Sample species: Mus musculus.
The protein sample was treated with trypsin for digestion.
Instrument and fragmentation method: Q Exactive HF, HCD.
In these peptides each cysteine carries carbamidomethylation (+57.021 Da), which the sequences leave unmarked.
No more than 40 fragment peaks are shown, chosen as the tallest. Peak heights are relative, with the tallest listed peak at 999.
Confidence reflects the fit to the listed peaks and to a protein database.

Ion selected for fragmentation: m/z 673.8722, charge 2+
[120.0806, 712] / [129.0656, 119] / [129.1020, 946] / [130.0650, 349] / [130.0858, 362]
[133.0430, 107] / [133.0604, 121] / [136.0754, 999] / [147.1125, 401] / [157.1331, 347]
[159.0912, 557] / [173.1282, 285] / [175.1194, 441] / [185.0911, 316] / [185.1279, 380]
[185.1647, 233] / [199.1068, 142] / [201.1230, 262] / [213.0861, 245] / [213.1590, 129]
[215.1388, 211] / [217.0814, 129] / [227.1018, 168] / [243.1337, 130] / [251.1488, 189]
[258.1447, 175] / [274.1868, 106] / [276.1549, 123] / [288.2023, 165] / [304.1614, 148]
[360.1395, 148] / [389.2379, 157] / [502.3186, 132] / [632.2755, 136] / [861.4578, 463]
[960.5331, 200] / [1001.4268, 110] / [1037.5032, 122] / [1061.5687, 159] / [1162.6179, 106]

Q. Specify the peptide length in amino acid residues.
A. The peptide is 12 residues long.

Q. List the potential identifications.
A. LATTVTEEILEK
How sure: 99%
Alternatives: none found

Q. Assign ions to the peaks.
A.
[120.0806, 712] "n/a" / [129.0656, 119] "n/a" / [129.1020, 946] "y1-H2O+" / [130.0650, 349] "n/a" / [130.0858, 362] "y1-NH3+"
[133.0430, 107] "n/a" / [133.0604, 121] "n/a" / [136.0754, 999] "n/a" / [147.1125, 401] "y1+" / [157.1331, 347] "a2+"
[159.0912, 557] "n/a" / [173.1282, 285] "n/a" / [175.1194, 441] "n/a" / [185.0911, 316] "n/a" / [185.1279, 380] "b2+"
[185.1647, 233] "n/a" / [199.1068, 142] "n/a" / [201.1230, 262] "n/a" / [213.0861, 245] "n/a" / [213.1590, 129] "n/a"
[215.1388, 211] "n/a" / [217.0814, 129] "n/a" / [227.1018, 168] "n/a" / [243.1337, 130] "n/a" / [251.1488, 189] "n/a"
[258.1447, 175] "y2-H2O+" / [274.1868, 106] "n/a" / [276.1549, 123] "y2+" / [288.2023, 165] "n/a" / [304.1614, 148] "n/a"
[360.1395, 148] "int(TEE)" / [389.2379, 157] "y3+" / [502.3186, 132] "y4+" / [632.2755, 136] "n/a" / [861.4578, 463] "y7+"
[960.5331, 200] "n/a" / [1001.4268, 110] "n/a" / [1037.5032, 122] "n/a" / [1061.5687, 159] "y9+" / [1162.6179, 106] "y10+"